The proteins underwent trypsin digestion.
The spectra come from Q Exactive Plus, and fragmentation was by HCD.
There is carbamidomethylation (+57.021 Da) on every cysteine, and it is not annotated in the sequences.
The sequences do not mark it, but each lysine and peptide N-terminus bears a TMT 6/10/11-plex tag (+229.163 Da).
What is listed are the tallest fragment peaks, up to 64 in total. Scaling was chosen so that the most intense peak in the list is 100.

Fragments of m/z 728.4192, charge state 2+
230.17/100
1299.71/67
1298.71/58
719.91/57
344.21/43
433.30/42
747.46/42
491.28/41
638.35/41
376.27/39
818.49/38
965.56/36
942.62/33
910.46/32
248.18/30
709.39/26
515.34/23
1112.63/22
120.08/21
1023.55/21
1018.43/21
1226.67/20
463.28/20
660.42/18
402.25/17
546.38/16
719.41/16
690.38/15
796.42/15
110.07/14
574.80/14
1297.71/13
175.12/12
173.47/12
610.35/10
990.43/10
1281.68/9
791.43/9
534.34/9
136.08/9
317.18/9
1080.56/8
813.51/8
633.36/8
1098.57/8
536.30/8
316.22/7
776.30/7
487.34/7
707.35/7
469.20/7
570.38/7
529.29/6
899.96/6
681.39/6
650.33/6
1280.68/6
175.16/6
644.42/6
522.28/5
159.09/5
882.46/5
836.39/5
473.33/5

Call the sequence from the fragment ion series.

For the precursor at m/z 728.4192 in charge state 2+, the neutral mass is 1454.824 Da.

With water plus a proton (19.018) as the starting point, the y ladder from the C-terminus reads:
y1 376.27: +357.25 = K(+229.16)
y2 433.30: +57.03 = G
y3 546.38: +113.08 = L/I
y4 660.42: +114.04 = N
y5 747.46: +87.04 = S
y6 818.49: +71.03 = A
y7 965.56: +147.07 = F
y8 1112.63: +147.07 = F
End of the y ladder to MH+: 343.20 = N with the terminal +229.16

We read the b series from the N-terminus, starting from a proton (1.007):
b1 344.21: +343.20 = N with the terminal +229.16
b2 491.28: +147.07 = F
b3 638.35: +147.07 = F
b4 709.39: +71.04 = A
b5 796.42: +87.03 = S
b6 910.46: +114.04 = N
b7 1023.55: +113.09 = L/I
b8 1080.56: +57.01 = G
Mass difference, last b ion to MH+ minus H2O: 357.26 = K(+229.16)

Peptide match NFFASNIGK; calc. mass 1454.829 Da. The masses do not tell L from I, so that choice is not read from the ladders.

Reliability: 99%
Ions assigned: 230.17: tag ion; 719.91: precursor-NH3++; 344.21: b1; 433.30: y2; 747.46: y5; 491.28: b2; 638.35: b3; 376.27: y1; 818.49: y6; 965.56: y7; 910.46: b6; 709.39: b4; 1112.63: y8; 120.08: imm F; 1023.55: b7; 463.28: a2; 660.42: y4; 546.38: y3; 719.41: precursor-H2O++; 796.42: b5; 610.35: a3; 1080.56: b8; 316.22: a1; 681.39: a4; 882.46: a6